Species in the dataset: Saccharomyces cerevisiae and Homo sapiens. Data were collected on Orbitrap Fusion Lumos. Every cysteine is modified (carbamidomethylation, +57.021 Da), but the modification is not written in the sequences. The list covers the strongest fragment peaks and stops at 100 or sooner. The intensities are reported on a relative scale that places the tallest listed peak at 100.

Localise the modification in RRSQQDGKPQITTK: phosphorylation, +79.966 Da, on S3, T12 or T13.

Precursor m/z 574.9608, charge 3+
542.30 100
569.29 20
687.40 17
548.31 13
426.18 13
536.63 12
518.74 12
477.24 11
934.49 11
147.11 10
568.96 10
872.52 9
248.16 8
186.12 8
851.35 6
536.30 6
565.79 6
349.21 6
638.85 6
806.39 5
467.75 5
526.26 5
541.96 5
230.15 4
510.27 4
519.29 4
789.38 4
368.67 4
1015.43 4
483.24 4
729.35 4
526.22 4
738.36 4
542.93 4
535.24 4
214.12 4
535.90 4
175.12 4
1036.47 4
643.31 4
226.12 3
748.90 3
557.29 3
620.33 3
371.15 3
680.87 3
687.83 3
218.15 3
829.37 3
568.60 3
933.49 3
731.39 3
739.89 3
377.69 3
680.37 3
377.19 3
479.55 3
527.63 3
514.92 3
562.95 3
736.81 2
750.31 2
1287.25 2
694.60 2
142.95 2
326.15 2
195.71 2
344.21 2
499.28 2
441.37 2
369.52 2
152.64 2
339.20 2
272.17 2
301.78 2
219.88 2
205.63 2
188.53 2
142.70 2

S3 accounts for b(6)++ at 426.18, b(8)++ at 518.74 and y(6)+ at 687.40, which T12 cannot do. Putting the modification on S3 matches b(6)++ at 426.18, b(8)++ at 518.74 and y(6)+ at 687.40; putting it on T13 does not. Site: S3. Peptide: RRS[Phospho]QQDGKPQITTK.

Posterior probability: 99%
Assigned peaks: 542.30 [parent-H3PO4+++], 569.29 [parent-NH3+++], 687.40 [y(6)+], 426.18 [b(6)++], 518.74 [b(8)++], 147.11 [y(1)+], 568.96 [parent-H2O+++], 872.52 [y(8)+], 248.16 [y(2)+], 186.12 [GK internal], 851.35 [b(6)+], 349.21 [y(3)+], 638.85 [b(11)-H3PO4++], 230.15 [y(2)-H2O+], 368.67 [b(5)++], 729.35 [b(12)-H2O++], 738.36 [b(12)++], 1036.47 [b(8)+], 226.12 [PQ internal], 687.83 [b(11)++], 739.89 [b(13)-H3PO4++], 377.19 [b(6)-H3PO4++], 344.21 [y(6)++], 339.20 [PQI internal]